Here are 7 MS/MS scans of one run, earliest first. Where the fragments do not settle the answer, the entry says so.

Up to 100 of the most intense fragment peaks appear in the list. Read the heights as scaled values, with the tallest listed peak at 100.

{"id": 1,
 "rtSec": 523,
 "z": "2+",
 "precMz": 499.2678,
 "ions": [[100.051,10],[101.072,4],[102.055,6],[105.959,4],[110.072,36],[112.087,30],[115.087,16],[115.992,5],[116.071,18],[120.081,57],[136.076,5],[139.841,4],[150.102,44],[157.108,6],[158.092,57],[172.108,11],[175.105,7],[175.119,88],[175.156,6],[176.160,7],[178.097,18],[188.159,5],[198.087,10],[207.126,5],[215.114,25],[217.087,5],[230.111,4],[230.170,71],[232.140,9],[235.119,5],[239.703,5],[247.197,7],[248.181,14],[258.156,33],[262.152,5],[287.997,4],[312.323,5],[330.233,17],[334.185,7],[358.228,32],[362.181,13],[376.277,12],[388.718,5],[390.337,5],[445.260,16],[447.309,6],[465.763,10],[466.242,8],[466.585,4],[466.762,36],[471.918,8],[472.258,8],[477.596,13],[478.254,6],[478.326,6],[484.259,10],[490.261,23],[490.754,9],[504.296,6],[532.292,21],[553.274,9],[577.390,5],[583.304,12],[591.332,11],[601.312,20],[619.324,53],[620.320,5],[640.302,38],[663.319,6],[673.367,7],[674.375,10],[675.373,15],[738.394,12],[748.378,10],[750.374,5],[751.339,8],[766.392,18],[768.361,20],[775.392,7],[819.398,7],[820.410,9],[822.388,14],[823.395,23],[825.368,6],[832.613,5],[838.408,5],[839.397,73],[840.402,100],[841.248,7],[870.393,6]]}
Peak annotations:
mz,ion
175.119,y1 +R
232.140,y2 +G
466.242,y4 +SF
553.274,y5 +S
640.302,y6 +S
358.228,b1 +[+229.1629]-Q
445.260,b2 +S
532.292,b3 +S
619.324,b4 +S
766.392,b5 +F
157.108,y1-H2O
158.092,y1-NH3
215.114,y2-NH3
362.181,y3-NH3
601.312,b4-H2O
748.378,b5-H2O
330.233,a1
504.296,a3
591.332,a4
738.394,a5
490.261,prec-H2O++
490.754,prec-NH3++
101.072,Imm-Q
112.087,Imm-R-NH3
120.081,Imm-F
230.170,intact tag
Proposed sequence: [+229.1629]-QSSSFGR
Chance of being right: 0.85
Also possible: another sequence or form 0.15
Elemental formula: C39[13C]4H69N12[15N]O14
Share of listed intensity explained: 45%
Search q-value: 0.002
Protein: UV radiation resistance associated (UVRAG, A0A8V0XCE4)
Order not fixed by the main ion series: none

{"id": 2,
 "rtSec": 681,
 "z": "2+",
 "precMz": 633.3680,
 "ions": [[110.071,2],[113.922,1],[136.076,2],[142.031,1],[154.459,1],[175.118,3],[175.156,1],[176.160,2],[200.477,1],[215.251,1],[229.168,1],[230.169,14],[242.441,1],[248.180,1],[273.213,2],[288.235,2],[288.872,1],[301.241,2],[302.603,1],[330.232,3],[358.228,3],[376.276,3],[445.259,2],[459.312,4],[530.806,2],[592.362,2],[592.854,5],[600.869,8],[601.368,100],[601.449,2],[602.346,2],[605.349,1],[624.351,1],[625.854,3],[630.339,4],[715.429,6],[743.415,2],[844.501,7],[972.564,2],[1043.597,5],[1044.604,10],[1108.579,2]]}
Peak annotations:
mz,ion
376.276,y1 +K[+229.1629]
358.228,b1 +[+229.1629]-Q
445.259,b2 +S
630.339,b4 +GQ
743.415,b5 +I
459.312,y2-CH4SO
330.232,a1
602.346,a4
715.429,a5
601.368,prec-CH4SO++
230.169,intact tag
Proposed sequence: [+229.1629]-QSGQIM[+15.9949]K[+229.1629]
Chance of being right: 0.75
Also possible: another sequence or form 0.25

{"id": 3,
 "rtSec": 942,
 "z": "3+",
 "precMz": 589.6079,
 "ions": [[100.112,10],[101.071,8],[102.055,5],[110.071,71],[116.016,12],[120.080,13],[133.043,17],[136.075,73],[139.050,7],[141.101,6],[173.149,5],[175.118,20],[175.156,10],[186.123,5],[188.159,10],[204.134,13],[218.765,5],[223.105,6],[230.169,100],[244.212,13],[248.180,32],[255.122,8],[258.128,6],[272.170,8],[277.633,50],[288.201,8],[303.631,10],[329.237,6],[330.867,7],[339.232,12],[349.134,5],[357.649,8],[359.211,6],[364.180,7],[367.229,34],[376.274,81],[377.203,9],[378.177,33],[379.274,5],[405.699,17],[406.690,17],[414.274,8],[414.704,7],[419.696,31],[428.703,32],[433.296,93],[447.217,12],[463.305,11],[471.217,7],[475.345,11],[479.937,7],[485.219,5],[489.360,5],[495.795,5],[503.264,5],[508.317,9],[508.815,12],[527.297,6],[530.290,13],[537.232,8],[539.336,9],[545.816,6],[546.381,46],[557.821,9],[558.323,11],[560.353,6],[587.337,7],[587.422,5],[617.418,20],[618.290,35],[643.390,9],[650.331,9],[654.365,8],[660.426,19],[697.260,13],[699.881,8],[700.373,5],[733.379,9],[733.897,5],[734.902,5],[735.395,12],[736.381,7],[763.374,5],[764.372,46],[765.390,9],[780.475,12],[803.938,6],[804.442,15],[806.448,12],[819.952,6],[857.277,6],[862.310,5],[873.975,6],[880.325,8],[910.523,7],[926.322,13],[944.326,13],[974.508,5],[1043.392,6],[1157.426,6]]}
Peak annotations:
mz,ion
376.274,y1 +K[+229.1629]
433.296,y2 +G
546.381,y3 +I
660.426,y4 +N
910.523,y6 +SY
377.203,b1 +[+229.1629]-M[+15.9949]
537.232,b2 +C[+57.0215]
697.260,b3 +C[+57.0215]
944.326,b5 +C[+57.0215]S
643.390,y4-NH3
806.448,y5-NH3
880.325,b5-CH4SO
926.322,b5-H2O
1043.392,b6-CH4SO
1157.426,b7-CH4SO
133.043,Imm-C(cam)
136.075,Imm-Y
230.169,intact tag
Proposed sequence: [+229.1629]-M[+15.9949]C[+57.0215]C[+57.0215]C[+57.0215]SYNIGK[+229.1629]
Chance of being right: 0.99
Elemental formula: C66[13C]8H121N17[15N]2O22S4
Share of listed intensity explained: 35%
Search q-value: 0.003
Protein: Fibrillin 3 (FBN3, A0A8V1AI65)
Order not fixed by the main ion series: none

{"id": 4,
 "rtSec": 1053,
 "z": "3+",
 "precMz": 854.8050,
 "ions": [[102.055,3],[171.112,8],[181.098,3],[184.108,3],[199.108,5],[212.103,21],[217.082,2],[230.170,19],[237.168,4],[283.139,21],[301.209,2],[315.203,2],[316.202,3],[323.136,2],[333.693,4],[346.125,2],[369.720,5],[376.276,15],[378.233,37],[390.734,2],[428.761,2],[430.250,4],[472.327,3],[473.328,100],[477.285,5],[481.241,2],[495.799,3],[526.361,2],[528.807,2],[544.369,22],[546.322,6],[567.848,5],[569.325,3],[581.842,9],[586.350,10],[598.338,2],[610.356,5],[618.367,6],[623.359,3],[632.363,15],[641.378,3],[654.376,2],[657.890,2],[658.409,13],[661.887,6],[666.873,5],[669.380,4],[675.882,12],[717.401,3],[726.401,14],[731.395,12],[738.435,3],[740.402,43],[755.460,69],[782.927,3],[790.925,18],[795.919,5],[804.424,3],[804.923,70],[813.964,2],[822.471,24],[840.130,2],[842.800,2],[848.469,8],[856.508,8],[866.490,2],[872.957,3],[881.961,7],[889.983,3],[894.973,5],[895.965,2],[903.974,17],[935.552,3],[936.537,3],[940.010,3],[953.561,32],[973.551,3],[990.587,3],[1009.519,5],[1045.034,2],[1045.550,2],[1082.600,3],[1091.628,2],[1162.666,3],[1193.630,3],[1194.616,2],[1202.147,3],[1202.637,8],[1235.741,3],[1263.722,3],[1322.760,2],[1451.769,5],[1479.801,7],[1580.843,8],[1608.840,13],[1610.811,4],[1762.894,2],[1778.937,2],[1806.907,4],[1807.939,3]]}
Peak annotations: no ion series assigned
Proposed sequence: no reliable match

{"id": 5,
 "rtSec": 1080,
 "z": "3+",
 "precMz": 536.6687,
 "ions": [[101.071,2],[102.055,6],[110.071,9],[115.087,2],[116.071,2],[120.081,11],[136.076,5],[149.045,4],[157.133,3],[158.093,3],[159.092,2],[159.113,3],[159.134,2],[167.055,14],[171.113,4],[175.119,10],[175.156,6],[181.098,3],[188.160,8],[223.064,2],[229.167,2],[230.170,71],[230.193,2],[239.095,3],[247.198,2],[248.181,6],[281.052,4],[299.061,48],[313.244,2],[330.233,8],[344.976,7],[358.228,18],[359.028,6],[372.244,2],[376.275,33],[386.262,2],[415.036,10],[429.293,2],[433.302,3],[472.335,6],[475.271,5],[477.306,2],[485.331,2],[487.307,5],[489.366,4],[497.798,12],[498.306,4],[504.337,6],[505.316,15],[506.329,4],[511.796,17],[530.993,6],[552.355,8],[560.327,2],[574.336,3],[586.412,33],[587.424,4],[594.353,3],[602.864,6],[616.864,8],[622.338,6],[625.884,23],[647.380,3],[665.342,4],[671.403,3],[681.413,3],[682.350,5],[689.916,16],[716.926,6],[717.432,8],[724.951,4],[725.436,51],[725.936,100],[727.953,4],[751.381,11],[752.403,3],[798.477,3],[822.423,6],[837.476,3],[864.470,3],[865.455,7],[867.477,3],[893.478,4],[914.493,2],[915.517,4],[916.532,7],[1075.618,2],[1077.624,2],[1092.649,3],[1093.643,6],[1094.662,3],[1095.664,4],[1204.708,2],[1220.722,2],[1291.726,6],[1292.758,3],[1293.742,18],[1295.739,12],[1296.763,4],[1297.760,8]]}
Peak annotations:
mz,ion
376.275,y1 +K[+229.1629]
586.412,y3 +PI
472.335,y4++ +K[+229.1629]
552.355,y5++ +C[+57.0215]
625.884,y6++ +F
358.228,b1 +[+229.1629]-Q
511.796,b4++ +FC[+57.0215]K[+229.1629]
560.327,b5++ +P
616.864,b6++ +I
330.233,a1
477.306,a2
530.993,prec-NH3+++
101.071,Imm-Q
120.081,Imm-F
230.170,intact tag
Proposed sequence: [+229.1629]-QFC[+57.0215]K[+229.1629]PIK[+229.1629]
Chance of being right: 0.90
Elemental formula: C66[13C]12H129N14[15N]3O16S
Share of listed intensity explained: 29%
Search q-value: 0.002
Protein: DNA repair and recombination protein RAD54B (RAD54B, Q9DG67)
Order not fixed by the main ion series: none
Probably mixed in: [+229.1629]-GTSFEAAPTSGGSASVEK[+229.1629], 4+, precursor 536.03. Ions: b3 475.271, y2 505.316, b4 622.338, b5 751.381, b6 822.423

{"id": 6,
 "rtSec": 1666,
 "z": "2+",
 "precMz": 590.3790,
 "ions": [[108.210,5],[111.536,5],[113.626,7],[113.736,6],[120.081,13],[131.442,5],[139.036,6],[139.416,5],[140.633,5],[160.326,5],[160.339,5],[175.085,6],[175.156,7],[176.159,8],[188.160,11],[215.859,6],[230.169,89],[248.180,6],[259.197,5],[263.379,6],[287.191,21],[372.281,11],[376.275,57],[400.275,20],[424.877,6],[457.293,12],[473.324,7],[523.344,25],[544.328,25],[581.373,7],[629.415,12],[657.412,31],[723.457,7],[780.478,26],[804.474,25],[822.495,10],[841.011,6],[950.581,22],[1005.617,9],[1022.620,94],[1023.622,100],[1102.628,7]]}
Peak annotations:
mz,ion
376.275,y1 +K[+229.1629]
523.344,y2 +F
723.457,y4 +SL
780.478,y5 +G
287.191,b1 +[+229.1629]-G
400.275,b2 +L
457.293,b3 +G
544.328,b4 +S
657.412,b5 +L
804.474,b6 +F
259.197,a1
372.281,a2
629.415,a5
581.373,prec-H2O++
120.081,Imm-F
230.169,intact tag
Proposed sequence: [+229.1629]-GLGSLFK[+229.1629]
Chance of being right: 0.85
Also possible: another sequence or form 0.15
Elemental formula: C50[13C]8H96N10[15N]2O13
Share of listed intensity explained: 51%
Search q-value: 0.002
Protein: Coatomer subunit gamma (RCJMB04_3p13, Q5F402)
Order not fixed by the main ion series: none

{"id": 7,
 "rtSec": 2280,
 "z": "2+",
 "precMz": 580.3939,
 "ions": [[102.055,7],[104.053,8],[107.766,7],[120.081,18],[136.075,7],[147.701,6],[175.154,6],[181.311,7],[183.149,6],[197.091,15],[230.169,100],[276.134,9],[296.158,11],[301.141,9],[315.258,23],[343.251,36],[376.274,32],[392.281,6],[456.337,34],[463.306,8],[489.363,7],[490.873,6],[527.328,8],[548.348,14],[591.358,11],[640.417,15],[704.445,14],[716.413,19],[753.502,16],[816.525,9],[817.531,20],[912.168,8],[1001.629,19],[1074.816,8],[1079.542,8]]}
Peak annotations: no ion series assigned
Proposed sequence: no reliable match

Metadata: Species: Gallus gallus. Proteins were proteolysed with trypsin. Acquired on Q Exactive Plus with HCD.